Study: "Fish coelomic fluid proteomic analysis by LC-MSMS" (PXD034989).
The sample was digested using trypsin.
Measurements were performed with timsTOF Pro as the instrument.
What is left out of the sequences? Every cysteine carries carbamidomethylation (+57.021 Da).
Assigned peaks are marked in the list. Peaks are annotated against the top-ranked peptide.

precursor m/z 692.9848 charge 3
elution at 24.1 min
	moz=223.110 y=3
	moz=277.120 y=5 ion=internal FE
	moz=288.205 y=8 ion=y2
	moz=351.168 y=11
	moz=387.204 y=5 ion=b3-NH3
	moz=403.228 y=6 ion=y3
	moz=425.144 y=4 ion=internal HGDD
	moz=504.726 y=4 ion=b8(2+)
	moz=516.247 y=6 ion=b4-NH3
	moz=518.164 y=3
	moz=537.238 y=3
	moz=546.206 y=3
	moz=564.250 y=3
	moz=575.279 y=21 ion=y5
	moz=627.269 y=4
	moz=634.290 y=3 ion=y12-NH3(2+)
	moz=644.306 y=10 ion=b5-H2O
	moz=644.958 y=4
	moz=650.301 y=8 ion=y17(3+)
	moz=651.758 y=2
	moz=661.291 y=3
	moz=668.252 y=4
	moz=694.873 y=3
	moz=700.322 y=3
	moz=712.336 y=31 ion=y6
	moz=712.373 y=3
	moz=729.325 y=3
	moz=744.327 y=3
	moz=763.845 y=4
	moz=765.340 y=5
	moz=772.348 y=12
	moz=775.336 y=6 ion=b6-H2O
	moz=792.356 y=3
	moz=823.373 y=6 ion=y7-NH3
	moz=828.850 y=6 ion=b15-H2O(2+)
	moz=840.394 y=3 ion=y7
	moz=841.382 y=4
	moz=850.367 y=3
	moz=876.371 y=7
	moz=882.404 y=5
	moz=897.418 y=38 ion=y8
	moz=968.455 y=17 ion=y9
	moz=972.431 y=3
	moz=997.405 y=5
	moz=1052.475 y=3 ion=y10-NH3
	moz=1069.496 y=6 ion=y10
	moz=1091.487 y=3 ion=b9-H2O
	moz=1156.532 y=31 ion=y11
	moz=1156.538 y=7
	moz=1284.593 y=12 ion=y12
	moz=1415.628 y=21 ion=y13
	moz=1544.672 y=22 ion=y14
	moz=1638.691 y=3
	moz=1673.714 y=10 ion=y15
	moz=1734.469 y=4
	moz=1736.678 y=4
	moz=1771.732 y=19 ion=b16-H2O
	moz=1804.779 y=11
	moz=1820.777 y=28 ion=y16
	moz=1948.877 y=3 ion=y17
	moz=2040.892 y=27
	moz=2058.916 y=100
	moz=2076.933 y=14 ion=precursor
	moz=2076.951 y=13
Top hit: QKFEEMQSTAGQHGDDLR
Match probability: 0.99
Competing matches: none in contention
Calculated monoisotopic mass: 2075.9331 Da; Error: -0.2 ppm; Bond coverage: 15 of 17